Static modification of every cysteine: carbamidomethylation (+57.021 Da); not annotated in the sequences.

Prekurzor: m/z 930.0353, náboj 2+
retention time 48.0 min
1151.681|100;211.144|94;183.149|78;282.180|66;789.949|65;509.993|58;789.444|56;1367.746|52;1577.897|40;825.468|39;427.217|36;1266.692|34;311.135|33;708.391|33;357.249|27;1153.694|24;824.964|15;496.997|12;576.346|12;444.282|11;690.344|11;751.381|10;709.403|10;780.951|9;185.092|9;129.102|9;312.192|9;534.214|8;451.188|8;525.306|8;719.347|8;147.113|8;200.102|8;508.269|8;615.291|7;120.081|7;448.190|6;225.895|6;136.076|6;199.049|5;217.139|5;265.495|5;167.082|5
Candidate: PLAPITDPQQLQLSPLK
Match confidence: 99%
Mods: none
Elemental formula: C85H143N21O25
Calculated monoisotopic mass: 1858.0564 Da
Matched intensity: 71%
Neutral mass: 1858.056 Da
Order not fixed by the main ion series: P1-L2, P4-I5, P8-L13, P15-L16
Ions assigned:
129.102  y1-H2O
147.113  y1
167.082  int SP-H2O
183.149  a2
185.092  int SP
211.144  b2
282.180  b3
312.192  int PIT
357.249  y3
427.217  int PITD
444.282  y4
576.346  y10++
708.391  b7
789.444  y14++
789.949  y14++ iso1
824.964  y15++
1151.681  y10
1266.692  y11
1367.746  y12
1577.897  y14

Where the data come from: The sample derives from Homo sapiens. Ion dissociation was performed by HCD.